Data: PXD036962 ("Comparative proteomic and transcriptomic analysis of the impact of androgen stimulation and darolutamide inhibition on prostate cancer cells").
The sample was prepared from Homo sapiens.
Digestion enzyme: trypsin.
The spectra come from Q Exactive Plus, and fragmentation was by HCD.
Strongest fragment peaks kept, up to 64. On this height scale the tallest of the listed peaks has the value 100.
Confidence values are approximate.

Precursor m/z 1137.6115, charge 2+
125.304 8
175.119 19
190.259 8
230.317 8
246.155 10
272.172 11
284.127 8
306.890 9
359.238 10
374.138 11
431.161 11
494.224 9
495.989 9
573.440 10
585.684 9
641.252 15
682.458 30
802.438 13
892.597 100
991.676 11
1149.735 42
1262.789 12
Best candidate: [Gln->pyro-Glu]-QVGPEM[Oxidation]GGEQLGTVPLPILLAR
Probability: 90%
Chemical formula: C101H168N26O31S
Precursor mass error: -0.2 ppm
Explained intensity: 65%
Backbone bonds with an ion: 7 of 21
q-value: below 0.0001
From protein: Mitoguardin 2 (MIGA2, Q7L4E1)
Position in protein: 74-95
Neutral mass: 2273.208 Da
Stretches of unproven order: Q1-E5, M6-L11, G12-V14, P15-L16, P17-L19
Peak identities:
892.597  y8
1149.735  y11
682.458  y6
175.119  y1
431.161  int. GPEM[Oxidation]
374.138  int. PEM[Oxidation]
359.238  y3
246.155  y2
494.224  b5